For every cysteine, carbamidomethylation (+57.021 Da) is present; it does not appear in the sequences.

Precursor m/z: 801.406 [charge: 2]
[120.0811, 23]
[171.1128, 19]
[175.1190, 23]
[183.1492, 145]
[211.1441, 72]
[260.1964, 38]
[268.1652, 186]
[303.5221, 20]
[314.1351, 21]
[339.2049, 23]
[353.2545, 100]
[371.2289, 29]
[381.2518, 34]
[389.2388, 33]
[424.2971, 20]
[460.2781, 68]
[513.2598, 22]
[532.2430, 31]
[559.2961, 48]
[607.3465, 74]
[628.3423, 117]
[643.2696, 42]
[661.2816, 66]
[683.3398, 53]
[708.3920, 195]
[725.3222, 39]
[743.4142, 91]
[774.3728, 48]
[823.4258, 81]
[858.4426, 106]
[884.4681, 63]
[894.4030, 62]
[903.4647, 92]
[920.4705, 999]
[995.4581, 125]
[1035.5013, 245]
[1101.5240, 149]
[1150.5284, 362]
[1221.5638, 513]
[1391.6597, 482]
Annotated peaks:
120.0811	imm. F
171.1128	int(LG)
183.1492	a2
211.1441	b2
260.1964	y2
268.1652	b3
314.1351	int(PDT)
353.2545	a4
371.2289	y3-H2O
381.2518	b4
389.2388	y3
460.2781	y4
532.2430	int(PDTFA)
607.3465	y5
661.2816	int(PDTFAE)
708.3920	y6
823.4258	y7
920.4705	y8
995.4581	b10
1035.5013	y9
1150.5284	y10
1221.5638	y11
1391.6597	y13
Peptide matches:
1. PLGLADDPDTFAELK 99%
Molecular formula: C72H112N16O25 | Share of listed intensity explained: 80% | Measured neutral mass: 1600.797 Da | Specificity: one end was not made by the enzyme | Order not shown by the fragments: P1-L2, L14-K15

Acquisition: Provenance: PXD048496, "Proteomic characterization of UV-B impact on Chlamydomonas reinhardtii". The sample originates from Chlamydomonas reinhardtii. Sample details: material: cells, membrane-enriched pellet; treatment: control (UV-B blocked); time: 16 h; medium: High Salt Medium. Proteolytic enzyme: trypsin. Instrument used: Q Exactive HF.